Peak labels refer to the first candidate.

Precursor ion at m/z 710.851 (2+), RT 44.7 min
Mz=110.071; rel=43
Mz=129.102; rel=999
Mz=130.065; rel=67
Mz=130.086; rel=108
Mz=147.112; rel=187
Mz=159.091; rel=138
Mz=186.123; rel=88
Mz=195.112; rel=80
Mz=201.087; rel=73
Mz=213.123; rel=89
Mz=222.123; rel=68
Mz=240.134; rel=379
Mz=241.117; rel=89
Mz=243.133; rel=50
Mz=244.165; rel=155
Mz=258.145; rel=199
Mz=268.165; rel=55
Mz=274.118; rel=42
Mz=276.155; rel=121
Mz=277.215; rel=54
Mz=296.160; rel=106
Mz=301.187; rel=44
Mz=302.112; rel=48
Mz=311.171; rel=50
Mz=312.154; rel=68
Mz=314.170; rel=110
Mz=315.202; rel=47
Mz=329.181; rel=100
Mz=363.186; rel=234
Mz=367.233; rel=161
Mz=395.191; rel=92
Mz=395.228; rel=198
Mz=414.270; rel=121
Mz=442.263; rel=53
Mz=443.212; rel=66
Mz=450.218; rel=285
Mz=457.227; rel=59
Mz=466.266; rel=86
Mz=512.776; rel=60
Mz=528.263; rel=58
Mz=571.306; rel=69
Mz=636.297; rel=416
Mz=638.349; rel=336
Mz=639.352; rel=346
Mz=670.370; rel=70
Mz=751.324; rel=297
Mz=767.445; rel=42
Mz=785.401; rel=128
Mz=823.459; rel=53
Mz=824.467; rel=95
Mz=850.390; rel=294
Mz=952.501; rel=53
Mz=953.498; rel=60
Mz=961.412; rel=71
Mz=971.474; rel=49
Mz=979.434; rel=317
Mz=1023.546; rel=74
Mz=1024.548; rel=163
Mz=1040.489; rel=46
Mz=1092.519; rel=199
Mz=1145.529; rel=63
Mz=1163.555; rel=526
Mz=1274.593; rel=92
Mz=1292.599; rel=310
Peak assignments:
147.112 y1
276.155 y2
363.186 y3
450.218 y4
636.297 y5
751.324 y6
850.390 y7
979.434 y8
1092.519 y9
1163.555 y10
1292.599 y11
258.145 b2
329.181 b3
442.263 b4
571.306 b5
670.370 b6
785.401 b7
971.474 b8
1274.593 b11
129.102 y1-H2O
130.086 y1-NH3
240.134 b2-H2O
241.117 b2-NH3
311.171 b3-H2O
312.154 b3-NH3
301.187 a3
414.270 a4
201.087 int EA
243.133 int LE
274.118 int WS
296.160 int EAL-H2O
302.112 int DW
314.170 int EAL
443.212 int EALE
457.227 int LEVD
159.091 W immonium
Likeliest peptide: KEALEVDWSSEK - very high
Modifications: none | Chemical formula: C62H97N15O23 | Calculated mass: 1419.6882 Da | Bonds covered: 11 of 11 | Protein match: SUMO-activating enzyme subunit 1 (SAE1, Q9UBE0) | Taxon: Homo sapiens | Precursor neutral mass: 1419.687 Da | Stretches of unproven order: none

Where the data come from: Sampled organism(s): Homo sapiens. Acquired with HCD fragmentation.